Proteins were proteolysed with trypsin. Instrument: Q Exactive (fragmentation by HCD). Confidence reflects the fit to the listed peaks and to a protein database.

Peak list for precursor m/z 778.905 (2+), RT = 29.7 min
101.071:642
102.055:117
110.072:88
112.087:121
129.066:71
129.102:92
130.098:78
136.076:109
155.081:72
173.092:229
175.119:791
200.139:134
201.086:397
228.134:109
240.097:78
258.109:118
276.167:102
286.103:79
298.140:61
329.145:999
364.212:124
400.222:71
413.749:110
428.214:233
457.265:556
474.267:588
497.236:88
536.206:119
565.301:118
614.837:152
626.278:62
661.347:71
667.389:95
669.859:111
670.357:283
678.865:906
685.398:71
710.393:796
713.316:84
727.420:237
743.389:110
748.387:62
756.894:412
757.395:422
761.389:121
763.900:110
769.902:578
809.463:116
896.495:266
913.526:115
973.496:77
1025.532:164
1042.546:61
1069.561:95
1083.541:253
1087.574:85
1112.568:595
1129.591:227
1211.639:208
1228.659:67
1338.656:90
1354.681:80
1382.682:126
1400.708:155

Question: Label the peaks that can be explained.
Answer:
y1 175.119
y2 276.167
y4 474.267
y6 727.420
y7^2 413.749
y8 913.526
y8^2 457.265
y10 1129.591
y10^2 565.301
y11 1228.659
y11^2 614.837
y12^2 678.865
y13^2 743.389
b2 201.086
b3 329.145
b4 428.214
b10 1083.541
b13 1382.682
y6-NH3 710.393
y7-NH3 809.463
y8-NH3 896.495
y9-NH3 1025.532
y10-NH3 1112.568
y11-NH3 1211.639
y12-H2O^2 669.859
y12-NH3^2 670.357
b5-H2O 497.236
b6-H2O 626.278
b7-H2O 713.316
a2 173.092
a4 400.222
precursor-H2O^2 769.902
int. QV-CO 200.139
int. QV 228.134
int. EQ-H2O 240.097
int. EQ 258.109
imm Q 101.071
imm E 102.055
imm R-NH3 112.087

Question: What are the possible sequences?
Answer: AEQVSESVPRPTTR
P(correct): 99%

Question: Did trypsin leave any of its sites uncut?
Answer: It has none.